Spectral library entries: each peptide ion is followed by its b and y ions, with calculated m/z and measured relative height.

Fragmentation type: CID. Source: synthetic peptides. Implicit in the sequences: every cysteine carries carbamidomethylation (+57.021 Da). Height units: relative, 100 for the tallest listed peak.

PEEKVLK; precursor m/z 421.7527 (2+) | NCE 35
(147.113 38) y1
(227.103 56) b2
(242.624 12) b4(2+)
(244.184 12) y4(2+)
(260.197 25) y2
(292.158 12) b5(2+)
(308.705 12) y5(2+)
(348.700 19) b6(2+)
(356.145 31) b3
(359.265 25) y3
(373.226 19) y6(2+)
(484.240 25) b4
(487.360 25) y4
(583.309 38) b5
(616.403 100) y5
(696.393 81) b6
(745.445 44) y6

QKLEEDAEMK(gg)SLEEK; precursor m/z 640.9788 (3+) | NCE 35
(259.645 4) y4(2+)
(276.155 39) y2
(314.669 1) b5(2+)
(370.245 1) b3
(372.182 3) b6(2+)
(405.198 23) y3
(407.701 2) b7(2+)
(424.230 30) y6(2+)
(472.222 6) b8(2+)
(489.750 80) y7(2+)
(499.287 4) b4
(518.282 21) y4
(537.742 5) b9(2+)
(554.271 18) y8(2+)
(589.790 99) y9(2+)
(605.314 100) y5
(628.330 1) b5
(647.303 12) y10(2+)
(658.811 7) b10(2+)
(702.327 9) b11(2+)
(711.824 15) y11(2+)
(743.357 8) b6
(758.869 7) b12(2+)
(776.346 25) y12(2+)
(814.394 77) b7
(823.391 21) b13(2+)
(832.888 39) y13(2+)
(847.452 75) y6
(887.912 19) b14(2+)
(943.437 7) b8
(978.492 22) y7
(1074.477 8) b9
(1107.535 4) y8
(1178.572 3) y9
(1403.647 2) b11

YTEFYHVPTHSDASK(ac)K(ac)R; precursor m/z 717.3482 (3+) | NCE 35
(258.169 6) y3(2+)
(265.118 7) b2
(345.224 11) y2
(394.161 8) b3
(421.179 2) b6(2+)
(438.233 4) y7(2+)
(470.714 7) b7(2+)
(506.762 24) y8(2+)
(515.330 11) y3
(519.240 4) b8(2+)
(541.229 16) b4
(557.286 18) y9(2+)
(569.764 6) b9(2+)
(602.362 35) y4
(605.812 100) y10(2+)
(638.293 40) b10(2+)
(655.347 56) y11(2+)
(673.399 47) y5
(681.809 49) b11(2+)
(704.293 12) b5
(723.876 7) y12(2+)
(739.323 18) b12(2+)
(774.841 23) b13(2+)
(788.426 36) y6
(805.408 79) y13(2+)
(818.357 9) b14(2+)
(841.352 27) b6
(875.458 74) y7
(878.942 80) y14(2+)
(903.410 4) b15(2+)
(940.420 85) b7
(943.463 89) y15(2+)
(988.463 9) b16(2+)
(993.987 26) y16(2+)
(1012.517 8) y8
(1037.473 2) b8
(1113.565 2) y9
(1138.520 9) b9
(1210.617 48) y10
(1275.579 9) b10
(1309.686 2) y11

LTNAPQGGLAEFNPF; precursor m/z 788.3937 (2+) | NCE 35
(263.139 41) y2
(329.182 6) b3
(377.182 18) y3
(400.219 18) b4
(524.250 12) y4
(625.330 18) b6
(653.293 71) y5
(682.352 6) b7
(724.330 59) y6
(739.373 12) b8
(837.414 12) y7
(852.457 41) b9
(923.495 41) b10
(951.457 24) y9
(1052.537 29) b11
(1176.568 47) y11
(1199.605 35) b12
(1247.605 6) y12
(1313.648 100) b13

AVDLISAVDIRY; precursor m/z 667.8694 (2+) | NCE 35
(286.140 10) b3
(338.182 23) y2
(399.224 22) b4
(412.219 1) y7(2+)
(451.266 57) y3
(468.761 3) y8(2+)
(512.308 45) b5
(525.303 5) y9(2+)
(566.293 55) y4
(577.332 100) b11(2+)
(582.817 14) y10(2+)
(599.340 22) b6
(632.351 11) y11(2+)
(670.377 1) b7
(736.399 27) y6
(769.445 37) b8
(823.431 94) y7
(884.472 14) b9
(936.515 23) y8
(997.556 22) b10
(1049.599 3) y9
(1153.658 18) b11
(1164.626 8) y10

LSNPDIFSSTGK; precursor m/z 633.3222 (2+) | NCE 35
(201.123 4) b2
(305.182 1) y3
(315.166 7) b3
(392.214 4) y4
(412.219 1) b4
(476.243 14) y9(2+)
(479.246 11) y5
(527.246 5) b5
(533.264 55) y10(2+)
(576.780 5) y11(2+)
(626.314 21) y6
(739.398 9) y7
(787.398 4) b7
(854.425 7) y8
(874.430 1) b8
(951.478 100) y9
(1065.521 26) y10
(1119.532 1) b11
(1152.553 6) y11

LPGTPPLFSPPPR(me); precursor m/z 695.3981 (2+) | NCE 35
(369.213 11) b4
(462.769 2) y8(2+)
(480.293 10) y4
(511.295 100) y9(2+)
(561.819 1) y10(2+)
(567.325 7) y5
(638.856 20) y12(2+)
(676.403 2) b7
(714.393 5) y6
(823.471 3) b8
(827.477 1) y7
(910.503 3) b9
(924.530 8) y8
(1021.583 58) y9
(1179.652 6) y11

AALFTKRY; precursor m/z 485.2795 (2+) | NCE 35
(143.081 2) b2
(182.081 71) y1
(256.166 19) b3
(338.182 12) y2
(357.700 41) y5(2+)
(394.742 49) b7(2+)
(414.242 100) y6(2+)
(449.761 37) y7(2+)
(466.277 20) y3
(504.282 3) b5
(567.325 64) y4
(714.393 71) y5
(788.478 3) b7
(827.477 15) y6

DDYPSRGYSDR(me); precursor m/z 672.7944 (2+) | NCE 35
(476.236 2) y8(2+)
(557.767 100) y9(2+)
(611.278 2) y5
(615.281 20) y10(2+)
(1156.454 7) b10

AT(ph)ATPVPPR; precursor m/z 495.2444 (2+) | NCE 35
(175.119 5) y1
(234.650 1) y4(2+)
(253.058 2) b2
(272.172 4) y2
(283.176 9) y5(2+)
(324.096 1) b3
(369.224 72) y3
(425.143 65) b4
(459.726 4) y8(2+)
(468.293 10) y4
(565.346 100) y5
(621.264 40) b6
(666.393 6) y6
(718.317 2) b7
(737.430 2) y7
(815.370 6) b8

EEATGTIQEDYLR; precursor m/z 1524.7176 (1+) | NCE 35
(451.266 25) y3
(566.293 14) y4
(695.336 2) y5
(823.394 2) y6
(936.479 5) y7
(1037.526 4) y8
(1074.459 2) b10
(1094.548 11) y9
(1195.595 8) y10
(1266.632 100) y11
(1350.606 1) b12
(1395.675 40) y12

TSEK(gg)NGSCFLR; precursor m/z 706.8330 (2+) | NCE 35
(288.203 11) y2
(318.130 1) b3
(337.659 1) b5(2+)
(341.671 2) y5(2+)
(370.181 1) y6(2+)
(409.686 2) b7(2+)
(427.203 1) y7(2+)
(435.271 24) y3
(489.701 3) b8(2+)
(548.272 45) y8(2+)
(560.267 48) b4
(563.235 1) b9(2+)
(595.302 42) y4
(612.793 32) y9(2+)
(619.777 6) b10(2+)
(656.309 23) y10(2+)
(674.310 38) b5
(682.334 29) y5
(731.332 5) b6
(739.356 69) y6
(818.364 8) b7
(853.398 100) y7
(978.395 7) b8
(1095.536 19) y8
(1125.463 6) b9
(1224.579 4) y9
(1238.547 19) b10

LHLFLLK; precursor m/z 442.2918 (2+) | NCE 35
(147.113 4) y1
(251.150 60) b2
(260.197 3) y2
(364.234 16) b3
(373.281 3) y3
(385.750 83) y6(2+)
(511.303 2) b4
(520.349 18) y4
(624.387 9) b5
(633.433 100) y5
(737.471 19) b6
(770.492 4) y6